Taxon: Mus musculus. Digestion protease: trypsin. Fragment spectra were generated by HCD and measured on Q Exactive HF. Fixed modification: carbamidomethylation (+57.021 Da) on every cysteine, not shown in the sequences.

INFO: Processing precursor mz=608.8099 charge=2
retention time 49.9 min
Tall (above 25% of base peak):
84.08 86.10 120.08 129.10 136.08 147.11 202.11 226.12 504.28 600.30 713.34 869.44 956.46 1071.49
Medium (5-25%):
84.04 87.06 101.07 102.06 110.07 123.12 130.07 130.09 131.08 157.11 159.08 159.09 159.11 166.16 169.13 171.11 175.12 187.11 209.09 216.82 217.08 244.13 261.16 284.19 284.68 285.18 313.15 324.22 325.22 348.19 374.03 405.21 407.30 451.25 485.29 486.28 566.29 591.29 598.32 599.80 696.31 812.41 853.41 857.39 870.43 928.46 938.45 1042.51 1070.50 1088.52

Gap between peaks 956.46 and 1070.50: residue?
Between the peaks lies a gap of 114.04, matching asparagine (N), for which the residue mass is 114.04.

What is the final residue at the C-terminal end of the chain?
The residue is lysine (K).

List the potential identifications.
{"RFFFDVGSNK": "confident, 99%"}

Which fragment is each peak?
147.11,y1
261.16,y2
348.19,y3
405.21,y4
504.28,y5
451.25,b3
598.32,b4
713.34,b5
812.41,b6
869.44,b7
956.46,b8
1070.50,b9
129.10,y1-18
130.09,y1-17
244.13,y2-17
1042.51,y9-18
696.31,b5-17
938.45,b8-18
928.46,a8
599.80,parent-18^2
600.30,parent-17^2
84.08,immonium K-17
87.06,immonium N
120.08,immonium F

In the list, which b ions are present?
b3, b4, b5, b6, b7, b8 and b9.